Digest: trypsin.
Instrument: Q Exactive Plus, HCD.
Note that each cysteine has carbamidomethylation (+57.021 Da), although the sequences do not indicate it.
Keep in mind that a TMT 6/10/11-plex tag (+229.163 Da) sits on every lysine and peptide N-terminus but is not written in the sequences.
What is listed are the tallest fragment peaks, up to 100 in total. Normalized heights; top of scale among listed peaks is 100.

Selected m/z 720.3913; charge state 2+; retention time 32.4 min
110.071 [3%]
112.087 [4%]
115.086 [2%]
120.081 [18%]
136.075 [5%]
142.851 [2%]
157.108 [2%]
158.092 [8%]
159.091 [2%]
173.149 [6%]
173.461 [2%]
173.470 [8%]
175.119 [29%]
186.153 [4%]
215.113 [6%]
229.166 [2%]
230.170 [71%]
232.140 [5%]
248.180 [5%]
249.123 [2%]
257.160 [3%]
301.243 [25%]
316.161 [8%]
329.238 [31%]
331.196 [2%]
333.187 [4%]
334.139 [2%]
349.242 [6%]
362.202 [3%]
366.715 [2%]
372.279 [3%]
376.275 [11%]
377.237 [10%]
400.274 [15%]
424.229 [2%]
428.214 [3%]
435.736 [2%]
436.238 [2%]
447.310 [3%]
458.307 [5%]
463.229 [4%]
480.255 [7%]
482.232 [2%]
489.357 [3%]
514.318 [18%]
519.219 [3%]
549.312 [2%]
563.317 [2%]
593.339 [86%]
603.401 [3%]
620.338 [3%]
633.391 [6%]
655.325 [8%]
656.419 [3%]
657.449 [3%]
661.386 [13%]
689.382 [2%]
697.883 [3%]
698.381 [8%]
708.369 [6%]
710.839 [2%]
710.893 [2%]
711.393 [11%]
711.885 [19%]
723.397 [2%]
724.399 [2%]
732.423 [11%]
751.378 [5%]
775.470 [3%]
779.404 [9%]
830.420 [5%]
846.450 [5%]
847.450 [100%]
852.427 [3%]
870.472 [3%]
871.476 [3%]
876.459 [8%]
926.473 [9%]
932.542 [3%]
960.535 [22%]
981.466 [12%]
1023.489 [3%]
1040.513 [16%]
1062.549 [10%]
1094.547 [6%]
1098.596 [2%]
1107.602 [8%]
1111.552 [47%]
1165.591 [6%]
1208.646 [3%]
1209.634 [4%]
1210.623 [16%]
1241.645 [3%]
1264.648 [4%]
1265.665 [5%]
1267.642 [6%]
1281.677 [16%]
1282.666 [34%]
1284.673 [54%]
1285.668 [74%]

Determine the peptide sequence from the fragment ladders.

The precursor at m/z 720.3913 with charge 2+ has a neutral mass of 1438.768 Da.

y series, C-terminal residue first, counted from water plus a proton (19.018):
y1 175.119: +156.101 = R
y2 232.140: +57.021 = G
y3 333.187: +101.047 = T
y4 480.255: +147.068 = F
y5 593.339: +113.084 = L/I
y6 708.369: +115.030 = D
y7 779.404: +71.035 = A
y8 926.473: +147.069 = F
y9 1040.513: +114.040 = N
y10 1111.552: +71.039 = A
Between the last y ion and the whole peptide (MH+): 328.22 = V with the terminal +229.16

With a proton (1.007) as the starting point, the b ladder from the N-terminus reads:
b1 329.238: +328.231 = V with the terminal +229.16
b2 400.274: +71.036 = A
b3 514.318: +114.044 = N
b4 661.386: +147.068 = F
b5 732.423: +71.037 = A
b6 847.450: +115.027 = D
b7 960.535: +113.085 = L/I
b8 1107.602: +147.067 = F
b9 1208.646: +101.044 = T
b10 1265.665: +57.019 = G
Taking water and the last b ion from MH+ leaves 156.10 = R

The matched peptide is VANFADIFTGR, calculated mass 1438.777 Da. Note that the steps do not separate L from I.

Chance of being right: 99%
Labelled peaks: [(112.087, "immonium R-NH3"), (120.081, "immonium F"), (157.108, "y1-H2O"), (158.092, "y1-NH3"), (175.119, "y1"), (215.113, "y2-NH3"), (230.170, "tag ion"), (232.140, "y2"), (249.123, "int FT"), (301.243, "a1"), (316.161, "y3-NH3"), (329.238, "b1"), (333.187, "y3"), (334.139, "int FAD"), (372.279, "a2"), (400.274, "b2"), (463.229, "y4-NH3"), (480.255, "y4"), (514.318, "b3"), (593.339, "y5"), (633.391, "a4"), (661.386, "b4"), (708.369, "y6"), (711.393, "p-H2O++"), (711.885, "p-NH3++"), (732.423, "b5"), (779.404, "y7"), (830.420, "b6-NH3"), (847.450, "b6"), (926.473, "y8"), (932.542, "a7"), (960.535, "b7"), (1023.489, "y9-NH3"), (1040.513, "y9"), (1107.602, "b8"), (1111.552, "y10"), (1208.646, "b9"), (1265.665, "b10")]